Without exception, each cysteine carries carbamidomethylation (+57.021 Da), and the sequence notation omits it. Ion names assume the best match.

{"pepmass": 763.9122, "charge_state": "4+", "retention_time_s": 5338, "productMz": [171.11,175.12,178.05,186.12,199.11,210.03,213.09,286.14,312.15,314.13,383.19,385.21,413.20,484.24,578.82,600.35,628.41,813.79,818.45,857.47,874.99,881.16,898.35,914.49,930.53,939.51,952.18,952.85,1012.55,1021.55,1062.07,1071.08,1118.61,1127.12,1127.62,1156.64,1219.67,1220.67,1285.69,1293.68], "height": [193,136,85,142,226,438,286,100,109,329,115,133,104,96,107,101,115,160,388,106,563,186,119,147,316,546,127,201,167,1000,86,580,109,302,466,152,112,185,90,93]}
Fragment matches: y1 = 175.12, y5 = 628.41, y8 = 930.53, y10++ = 578.82, y11 = 1293.68, y14++ = 818.45, y15++ = 874.99, y16++ = 939.51, y19++ = 1127.12, y21++ = 1219.67, y25+++ = 952.18, b2 = 199.11, b3 = 314.13, b4 = 413.20, b5 = 484.24, b10 = 1012.55, y19-NH3++ = 1118.61, a2 = 171.11, a3 = 286.14, a4 = 385.21, int. GK = 186.12, int. PD = 213.09, int. PDV = 312.15, int. PDVA = 383.19, y19++ isotope = 1127.62
Sequence: TPDVAMGKLVYEISVRHPESSQQVILR [99%]
Formula: C134H222N38O41S
Monoisotopic mass: 3051.6175 Da
Precursor error: +0.7 ppm
Share of listed intensity explained: 60%
Precursor neutral mass: 3051.620 Da
Residues whose order the peaks leave open: T1-P2, G7-K8, L9-V10, S14-R16, P18-E19, S20-Q22, Q23-L26

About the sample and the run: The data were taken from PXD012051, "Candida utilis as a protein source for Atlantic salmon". Sample: Salmo salar. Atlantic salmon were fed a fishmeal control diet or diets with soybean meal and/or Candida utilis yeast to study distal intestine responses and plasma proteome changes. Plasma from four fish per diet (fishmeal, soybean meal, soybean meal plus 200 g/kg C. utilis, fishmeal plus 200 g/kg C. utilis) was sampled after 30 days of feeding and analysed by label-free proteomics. Sample conditions: material: blood plasma. The peptides result from digestion with trypsin. Spectra were acquired on Q Exactive.